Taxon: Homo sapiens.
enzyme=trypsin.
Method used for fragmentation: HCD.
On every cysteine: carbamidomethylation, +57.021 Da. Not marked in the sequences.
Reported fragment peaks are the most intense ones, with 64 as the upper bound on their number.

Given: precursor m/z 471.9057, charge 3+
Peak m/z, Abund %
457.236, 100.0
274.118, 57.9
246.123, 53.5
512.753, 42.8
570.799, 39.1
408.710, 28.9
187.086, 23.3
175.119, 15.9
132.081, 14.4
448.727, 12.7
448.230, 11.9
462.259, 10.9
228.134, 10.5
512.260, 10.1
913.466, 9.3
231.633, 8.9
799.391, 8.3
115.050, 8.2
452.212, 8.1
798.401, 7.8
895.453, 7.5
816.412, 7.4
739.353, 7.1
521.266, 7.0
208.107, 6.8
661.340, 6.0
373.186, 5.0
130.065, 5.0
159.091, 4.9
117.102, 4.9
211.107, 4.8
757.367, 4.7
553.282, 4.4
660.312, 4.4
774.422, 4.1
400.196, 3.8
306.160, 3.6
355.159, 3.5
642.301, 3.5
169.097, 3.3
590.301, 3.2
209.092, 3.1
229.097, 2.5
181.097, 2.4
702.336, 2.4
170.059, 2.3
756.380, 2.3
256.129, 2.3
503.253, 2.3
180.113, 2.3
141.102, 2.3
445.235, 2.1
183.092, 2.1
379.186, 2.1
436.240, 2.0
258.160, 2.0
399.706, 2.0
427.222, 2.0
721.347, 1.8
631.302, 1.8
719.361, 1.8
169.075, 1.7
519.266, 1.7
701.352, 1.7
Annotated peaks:
- 175.12: y1 +R
- 462.26: y3 +MR
- 231.63: y3++
- 719.36: y6 +AAD
- 816.41: y7 +P
- 408.71: y7++
- 913.47: y8 +P
- 457.24: y8++
- 521.27: y9++ +Q
- 570.80: y10++ +V
- 274.12: b2 +SW
- 373.19: b3 +V
- 445.24: y3-NH3
- 631.30: y5-NH3
- 701.35: y6-H2O
- 702.34: y6-NH3
- 798.40: y7-H2O
- 799.39: y7-NH3
- 399.71: y7-H2O++
- 400.20: y7-NH3++
- 895.45: y8-H2O
- 448.23: y8-H2O++
- 448.73: y8-NH3++
- 512.26: y9-H2O++
- 512.75: y9-NH3++
- 246.12: a2
- 141.10: internal PA-CO
- 169.10: internal PA
- 228.13: internal VQ
- 355.16: internal PAAD
- 452.21: internal PPAAD
- 642.30: internal PAADMR
- 159.09: immonium W
Matches:
#1 SWVQPPAADMRR (confidence 0.99)
Chemical formula: C61H96N20O17S
Backbone bonds with an ion: 7 of 11
Precursor neutral mass: 1412.695 Da
Order taken from the database: S1-W2, A7-D9, M10-R11